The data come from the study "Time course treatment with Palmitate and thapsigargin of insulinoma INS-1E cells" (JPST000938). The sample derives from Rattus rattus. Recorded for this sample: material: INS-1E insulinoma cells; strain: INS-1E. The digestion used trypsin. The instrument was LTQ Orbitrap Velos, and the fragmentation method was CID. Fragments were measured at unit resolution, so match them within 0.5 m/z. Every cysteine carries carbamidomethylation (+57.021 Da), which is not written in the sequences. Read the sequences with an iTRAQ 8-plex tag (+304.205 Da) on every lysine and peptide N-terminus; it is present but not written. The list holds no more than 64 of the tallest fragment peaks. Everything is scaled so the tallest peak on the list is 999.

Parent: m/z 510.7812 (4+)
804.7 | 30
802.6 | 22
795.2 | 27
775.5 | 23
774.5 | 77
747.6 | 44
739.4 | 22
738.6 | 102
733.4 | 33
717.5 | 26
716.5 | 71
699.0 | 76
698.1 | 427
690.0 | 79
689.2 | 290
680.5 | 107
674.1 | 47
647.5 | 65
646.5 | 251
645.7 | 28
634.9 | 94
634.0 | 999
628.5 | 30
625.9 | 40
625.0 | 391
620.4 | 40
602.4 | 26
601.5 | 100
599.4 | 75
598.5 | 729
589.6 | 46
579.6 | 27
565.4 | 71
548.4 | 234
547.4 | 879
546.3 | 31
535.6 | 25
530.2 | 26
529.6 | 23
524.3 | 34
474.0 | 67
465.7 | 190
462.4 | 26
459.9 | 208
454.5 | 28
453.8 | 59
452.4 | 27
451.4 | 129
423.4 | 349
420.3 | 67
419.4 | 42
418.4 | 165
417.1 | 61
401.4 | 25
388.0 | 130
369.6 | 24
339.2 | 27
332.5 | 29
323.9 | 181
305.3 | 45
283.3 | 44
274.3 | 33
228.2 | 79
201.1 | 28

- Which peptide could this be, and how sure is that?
  LEVQATDREENK
Reliability: 0.90

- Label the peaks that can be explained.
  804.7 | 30 [none]
802.6 | 22 [none]
795.2 | 27 [none]
775.5 | 23 [b4 isotope]
774.5 | 77 [b4]
747.6 | 44 [none]
739.4 | 22 [none]
738.6 | 102 [b10^2+ or y10-H2O^2+]
733.4 | 33 [none]
717.5 | 26 [none]
716.5 | 71 [none]
699.0 | 76 [none]
698.1 | 427 [y9^2+]
690.0 | 79 [none]
689.2 | 290 [none]
680.5 | 107 [none]
674.1 | 47 [none]
647.5 | 65 [b3 isotope]
646.5 | 251 [b3]
645.7 | 28 [none]
634.9 | 94 [none]
634.0 | 999 [y8^2+]
628.5 | 30 [none]
625.9 | 40 [none]
625.0 | 391 [y8-H2O^2+]
620.4 | 40 [none]
602.4 | 26 [none]
601.5 | 100 [none]
599.4 | 75 [none]
598.5 | 729 [y7^2+]
589.6 | 46 [none]
579.6 | 27 [none]
565.4 | 71 [y2]
548.4 | 234 [none]
547.4 | 879 [b2]
546.3 | 31 [none]
535.6 | 25 [none]
530.2 | 26 [none]
529.6 | 23 [none]
524.3 | 34 [none]
474.0 | 67 [none]
465.7 | 190 [y9^3+]
462.4 | 26 [none]
459.9 | 208 [none]
454.5 | 28 [none]
453.8 | 59 [none]
452.4 | 27 [y1 isotope]
451.4 | 129 [y1]
423.4 | 349 [none]
420.3 | 67 [none]
419.4 | 42 [b1 isotope]
418.4 | 165 [b1]
417.1 | 61 [none]
401.4 | 25 [none]
388.0 | 130 [b4^2+]
369.6 | 24 [none]
339.2 | 27 [none]
332.5 | 29 [none]
323.9 | 181 [b3^2+]
305.3 | 45 [none]
283.3 | 44 [none]
274.3 | 33 [none]
228.2 | 79 [none]
201.1 | 28 [none]

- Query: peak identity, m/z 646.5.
  The ion b3 gives the peak at m/z 646.5; it corresponds to the first 3 residues (LEV), charge 1+.

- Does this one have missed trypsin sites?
  The number of missed sites is 1: after R8.